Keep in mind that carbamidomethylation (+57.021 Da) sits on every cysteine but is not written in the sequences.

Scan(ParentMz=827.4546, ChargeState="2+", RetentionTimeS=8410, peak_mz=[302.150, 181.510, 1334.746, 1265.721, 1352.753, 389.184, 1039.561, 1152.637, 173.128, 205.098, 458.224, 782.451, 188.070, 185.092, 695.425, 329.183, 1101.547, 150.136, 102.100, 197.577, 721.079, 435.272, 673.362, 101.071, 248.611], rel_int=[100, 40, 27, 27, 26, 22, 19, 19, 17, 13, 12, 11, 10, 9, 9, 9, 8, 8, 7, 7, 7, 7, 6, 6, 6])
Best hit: SLQELFLAHILSPW - 99%
Chemical formula: C80H120N18O20
Error: +1.2 ppm
Protein match: Poly [ADP-ribose] polymerase 1 (PARP1, P09874)
Protein positions: 468-481
Neutral mass: 1652.895 Da
Peptide ends: one end was not made by the enzyme
Residues whose order the peaks leave open: S1-Q3, L5-H9
Fragment assignments:
  101.071 Imm-Q
  173.128 a2
  185.092 internal-SP
  205.098 y1
  302.150 y2
  329.183 b3
  389.184 y3
  435.272 internal-LAHI
  458.224 b4
  1039.561 b9
  1152.637 b10
  1265.721 b11
  1334.746 b12-H2O
  1352.753 b12

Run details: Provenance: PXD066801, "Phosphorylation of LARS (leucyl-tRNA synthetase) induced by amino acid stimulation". Sample species: Homo sapiens. Experimental condition: strain: HEK293T; material: cells; genotype: overexpression of FLAG-tagged LARS; extract: anti-FLAG affinity purification, in-gel digest of LARS band. The sample was digested using trypsin. Instrument for these spectra: Orbitrap Eclipse.